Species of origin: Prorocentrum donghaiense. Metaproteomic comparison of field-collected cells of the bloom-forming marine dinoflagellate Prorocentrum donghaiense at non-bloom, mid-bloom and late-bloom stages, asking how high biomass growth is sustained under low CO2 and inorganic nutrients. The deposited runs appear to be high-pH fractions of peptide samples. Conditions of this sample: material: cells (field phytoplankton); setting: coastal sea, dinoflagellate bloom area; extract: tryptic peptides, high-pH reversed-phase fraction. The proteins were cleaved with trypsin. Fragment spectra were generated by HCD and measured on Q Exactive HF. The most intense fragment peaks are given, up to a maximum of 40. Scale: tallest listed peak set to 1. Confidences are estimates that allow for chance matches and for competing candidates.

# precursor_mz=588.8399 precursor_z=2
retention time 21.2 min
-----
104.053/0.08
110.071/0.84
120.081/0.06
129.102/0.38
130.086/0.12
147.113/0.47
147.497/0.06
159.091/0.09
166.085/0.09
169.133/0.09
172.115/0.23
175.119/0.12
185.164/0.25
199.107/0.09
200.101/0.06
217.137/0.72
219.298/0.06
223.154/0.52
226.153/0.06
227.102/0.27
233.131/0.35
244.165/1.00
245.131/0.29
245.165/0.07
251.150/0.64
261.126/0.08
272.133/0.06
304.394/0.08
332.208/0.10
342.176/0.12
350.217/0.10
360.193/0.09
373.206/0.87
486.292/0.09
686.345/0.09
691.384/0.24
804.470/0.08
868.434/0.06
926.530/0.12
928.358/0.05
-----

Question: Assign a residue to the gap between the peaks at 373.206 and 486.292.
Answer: Observed difference: 113.086. Matching residue: leucine or isoleucine (L/I). Residue mass: 113.084.

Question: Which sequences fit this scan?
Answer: HLVNQVLPEK (0.99)

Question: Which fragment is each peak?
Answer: 110.071 (imm. H); 129.102 (y1-H2O); 130.086 (y1-NH3); 147.113 (y1); 199.107 (int PE-CO); 223.154 (a2); 227.102 (int PE); 251.150 (b2); 332.208 (b3-H2O); 342.176 (int VNQ); 350.217 (b3); 373.206 (y3); 486.292 (y4); 691.384 (b6); 804.470 (b7); 926.530 (y8)

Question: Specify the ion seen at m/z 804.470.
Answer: m/z 804.470: b7, the first 7 residues (HLVNQVL), charge 1+.